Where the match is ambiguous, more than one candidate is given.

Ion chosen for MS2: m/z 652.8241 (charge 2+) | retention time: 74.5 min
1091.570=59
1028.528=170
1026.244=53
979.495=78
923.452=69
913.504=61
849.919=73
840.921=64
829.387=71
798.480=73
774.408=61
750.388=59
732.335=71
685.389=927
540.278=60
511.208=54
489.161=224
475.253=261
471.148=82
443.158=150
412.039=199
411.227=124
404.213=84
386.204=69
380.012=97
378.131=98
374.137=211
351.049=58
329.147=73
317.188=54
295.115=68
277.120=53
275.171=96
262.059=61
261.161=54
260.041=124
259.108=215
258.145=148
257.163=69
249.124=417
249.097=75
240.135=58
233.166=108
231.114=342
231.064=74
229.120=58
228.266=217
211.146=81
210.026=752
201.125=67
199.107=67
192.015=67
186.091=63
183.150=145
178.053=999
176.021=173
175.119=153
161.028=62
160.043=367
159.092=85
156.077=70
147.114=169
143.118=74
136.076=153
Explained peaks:
147.114 y1 +K
275.171 y2 +Q
404.213 y3 +E
475.253 y4 +A
685.389 y6 +PI
798.480 y7 +L
913.504 y8 +D
1028.528 y9 +D
277.120 b2 +EF
257.163 y2-H2O
258.145 y2-NH3
386.204 y3-H2O
259.108 b2-H2O
374.137 b3-H2O
489.161 b4-H2O
249.124 a2
329.147 AEQ internal
378.131 FDD internal
411.227 PIAE internal
Call: EFDDLPIAEQK (confident, 99%)
Modifications: none
Chemical formula: C58H89N13O21
Calculated mass: 1303.6296 Da
Share of listed intensity explained: 37%
Bond coverage: 8 of 10
Observed mass: 1303.634 Da
Order not fixed by the main ion series: E1-F2, P6-I7

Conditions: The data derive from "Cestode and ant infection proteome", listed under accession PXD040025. This sample is of Temnothorax nylanderi origin. Haemolymph in ammonium bicarbonate, reduced (DTT), alkylated (iodoacetamide), LysC/trypsin digested, C18 StageTip; nanoLC 50 cm C18, 90 min gradient, Orbitrap Exploris 480 Top20 DDA with HCD. Protease: trypsin. Ion dissociation was performed by HCD.